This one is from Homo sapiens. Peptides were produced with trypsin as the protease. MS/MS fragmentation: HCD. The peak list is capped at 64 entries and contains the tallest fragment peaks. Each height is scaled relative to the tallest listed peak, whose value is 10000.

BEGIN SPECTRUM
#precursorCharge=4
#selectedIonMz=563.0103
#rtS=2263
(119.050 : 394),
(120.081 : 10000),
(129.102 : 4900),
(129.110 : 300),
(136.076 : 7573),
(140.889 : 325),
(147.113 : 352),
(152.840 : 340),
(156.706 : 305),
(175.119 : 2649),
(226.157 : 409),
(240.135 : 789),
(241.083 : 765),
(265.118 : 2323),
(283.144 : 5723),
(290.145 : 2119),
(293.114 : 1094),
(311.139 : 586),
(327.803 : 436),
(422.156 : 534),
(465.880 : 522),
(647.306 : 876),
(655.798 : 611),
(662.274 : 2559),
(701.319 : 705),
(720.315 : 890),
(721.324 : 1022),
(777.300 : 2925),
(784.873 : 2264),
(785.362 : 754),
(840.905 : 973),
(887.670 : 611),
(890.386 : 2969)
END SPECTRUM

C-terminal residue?
R (arginine).

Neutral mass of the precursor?
Subtract 1.00728 from the m/z and multiply the result by 4: 2248.012 Da.

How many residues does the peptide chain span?
Length: 17 residues.

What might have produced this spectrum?
FYEEIKEYEKLDNEEDR
Match confidence: 99%
Next best: -

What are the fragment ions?
y1 at 175.12, y2 at 290.15, y5 at 662.27, y6 at 777.30, y7 at 890.39, y10^2 at 655.80, y11^2 at 720.32, y13^2 at 840.91, y16^3 at 701.32, b2 at 311.14, a2 at 283.14, int(YE-CO) at 265.12, int(YE) at 293.11, int(YEE) at 422.16, imm. F at 120.08, imm. Y at 136.08